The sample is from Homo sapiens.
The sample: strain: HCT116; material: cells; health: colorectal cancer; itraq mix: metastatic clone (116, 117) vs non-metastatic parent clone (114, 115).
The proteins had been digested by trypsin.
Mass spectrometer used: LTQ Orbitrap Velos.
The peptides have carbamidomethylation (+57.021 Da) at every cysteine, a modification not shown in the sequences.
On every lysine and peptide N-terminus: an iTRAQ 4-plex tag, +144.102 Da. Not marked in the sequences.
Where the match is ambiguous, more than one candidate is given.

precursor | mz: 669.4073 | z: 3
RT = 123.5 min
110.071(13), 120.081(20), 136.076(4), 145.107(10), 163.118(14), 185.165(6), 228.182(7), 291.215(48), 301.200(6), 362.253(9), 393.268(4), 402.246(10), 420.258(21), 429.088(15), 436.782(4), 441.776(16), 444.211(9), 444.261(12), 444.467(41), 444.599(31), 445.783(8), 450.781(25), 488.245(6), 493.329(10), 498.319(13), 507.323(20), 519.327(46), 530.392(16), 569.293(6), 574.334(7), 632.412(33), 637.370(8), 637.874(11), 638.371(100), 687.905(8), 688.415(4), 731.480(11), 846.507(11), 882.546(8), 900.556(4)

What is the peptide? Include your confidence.
LKPWSLFDVLVEK (0.99)

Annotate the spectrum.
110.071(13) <?>, 120.081(20) <F immonium>, 136.076(4) <?>, 145.107(10) <?>, 163.118(14) <?>, 185.165(6) <?>, 228.182(7) <?>, 291.215(48) <y1>, 301.200(6) <?>, 362.253(9) <?>, 393.268(4) <?>, 402.246(10) <y2-H2O>, 420.258(21) <y2>, 429.088(15) <?>, 436.782(4) <?>, 441.776(16) <b5-H2O^2>, 444.211(9) <?>, 444.261(12) <?>, 444.467(41) <?>, 444.599(31) <?>, 445.783(8) <?>, 450.781(25) <b5^2>, 488.245(6) <?>, 493.329(10) <?>, 498.319(13) <b6-H2O^2>, 507.323(20) <b6^2>, 519.327(46) <y3>, 530.392(16) <b2>, 569.293(6) <?>, 574.334(7) <?>, 632.412(33) <y4>, 637.370(8) <?>, 637.874(11) <?>, 638.371(100) <b8^2>, 687.905(8) <b9^2>, 688.415(4) <?>, 731.480(11) <y5>, 846.507(11) <y6>, 882.546(8) <b5-H2O>, 900.556(4) <b5>

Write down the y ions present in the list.
y1, y2, y3, y4, y5 and y6.

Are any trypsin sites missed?
It has none.